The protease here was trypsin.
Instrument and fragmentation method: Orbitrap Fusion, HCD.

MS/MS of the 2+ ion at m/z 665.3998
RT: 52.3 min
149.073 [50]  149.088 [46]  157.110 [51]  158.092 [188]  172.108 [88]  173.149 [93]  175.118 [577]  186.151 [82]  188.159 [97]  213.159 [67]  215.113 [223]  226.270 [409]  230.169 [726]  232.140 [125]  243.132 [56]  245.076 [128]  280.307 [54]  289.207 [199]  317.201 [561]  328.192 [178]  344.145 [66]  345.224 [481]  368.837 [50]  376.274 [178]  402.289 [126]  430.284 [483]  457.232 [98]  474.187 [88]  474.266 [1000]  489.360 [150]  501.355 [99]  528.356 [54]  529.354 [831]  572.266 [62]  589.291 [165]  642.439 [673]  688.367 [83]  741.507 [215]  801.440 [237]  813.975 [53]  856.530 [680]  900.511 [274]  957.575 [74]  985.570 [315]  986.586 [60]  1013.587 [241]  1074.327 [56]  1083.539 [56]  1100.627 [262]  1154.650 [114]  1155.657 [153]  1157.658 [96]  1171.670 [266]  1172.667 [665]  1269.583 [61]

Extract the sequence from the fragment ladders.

From precursor m/z 665.3998 and charge 2+, the neutral mass comes to 1328.785 Da.

y fragments, read from the C-terminus, starting with one water and one proton (19.018):
y1 175.118: +156.100 = R
y2 232.140: +57.022 = G
y3 345.224: +113.084 = L/I
y4 474.266: +129.042 = E
y5 589.291: +115.025 = D
y6 688.367: +99.076 = V
y7 801.440: +113.073 = L/I
y8 900.511: +99.071 = V
y9 1013.587: +113.076 = L/I
Taking the last y ion from MH+ leaves 316.21 = S with the terminal +229.16

Starting from a proton (1.007), the b series reads from the N-terminus:
b1 317.201: +316.194 = S with the terminal +229.16
b2 430.284: +113.083 = L/I
b3 529.354: +99.070 = V
b4 642.439: +113.085 = L/I
b5 741.507: +99.068 = V
b6 856.530: +115.023 = D
b7 985.570: +129.040 = E
(MH+ - H2O) less the final b ion: 326.21 = a gap (residues unknown)

Peptide matched to the spectrum: (+229.16)-SLVLVDELGR, computed mass 1328.787 Da. The steps do not tell L from I, so the letters chosen there are not shown by the ladders.

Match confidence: 99%
Peak annotations: {"y1": 175.118, "y2": 232.140, "y3": 345.224, "y4": 474.266, "y5": 589.291, "y6": 688.367, "y7": 801.440, "y8": 900.511, "y9": 1013.587, "b1": 317.201, "b2": 430.284, "b3": 529.354, "b4": 642.439, "b5": 741.507, "b6": 856.530, "b7": 985.570, "y1-NH3": 158.092, "y2-NH3": 215.113, "y3-NH3": 328.192, "y4-NH3": 457.232, "y5-NH3": 572.266, "a1": 289.207, "a2": 402.289, "a3": 501.355, "a7": 957.575, "internal LV": 213.159, "internal EL": 243.132, "internal DE": 245.076, "internal VDE": 344.145, "intact tag": 230.169}